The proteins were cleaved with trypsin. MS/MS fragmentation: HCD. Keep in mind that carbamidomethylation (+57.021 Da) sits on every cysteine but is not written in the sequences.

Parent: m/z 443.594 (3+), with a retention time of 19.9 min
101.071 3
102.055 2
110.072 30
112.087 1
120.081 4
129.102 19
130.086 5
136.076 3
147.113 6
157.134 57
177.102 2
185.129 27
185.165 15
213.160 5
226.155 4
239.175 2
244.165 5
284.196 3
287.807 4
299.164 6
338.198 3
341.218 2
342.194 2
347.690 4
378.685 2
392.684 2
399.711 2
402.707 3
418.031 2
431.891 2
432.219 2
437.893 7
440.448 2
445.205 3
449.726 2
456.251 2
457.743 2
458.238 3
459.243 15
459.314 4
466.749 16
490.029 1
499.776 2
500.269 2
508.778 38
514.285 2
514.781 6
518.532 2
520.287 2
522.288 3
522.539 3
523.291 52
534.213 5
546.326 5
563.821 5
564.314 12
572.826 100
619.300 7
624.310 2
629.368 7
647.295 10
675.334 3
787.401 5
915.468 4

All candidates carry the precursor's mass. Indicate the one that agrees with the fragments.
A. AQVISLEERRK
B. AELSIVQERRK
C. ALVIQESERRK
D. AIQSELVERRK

ALVIQESERRK, listed as C. The number of matched b and y ions is 3 for A, 4 for B, 9 for C and 5 for D.

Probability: 0.99
Fragment annotation: y9(2+) at 572.826, a2 at 157.134, y8(2+) at 523.291, b2 at 185.129, y1-H2O at 129.102, y7(2+) at 466.749, int(LV-CO) at 185.165, y9-NH3(2+) at 564.314, y10(2+) at 629.368, y8-NH3(2+) at 514.781, y1 at 147.113, y9-H2O(2+) at 563.821, int(LV) at 213.160, y1-NH3 at 130.086, y6-NH3 at 787.401, y3 at 459.314, y7-NH3 at 915.468, b3 at 284.196, Q immonium at 101.071, y5(2+) at 338.198, y7-NH3(2+) at 458.238, y8-H2O(2+) at 514.285, E immonium at 102.055, y7-H2O(2+) at 457.743, int(VIQ) at 341.218, R-NH3 immonium at 112.087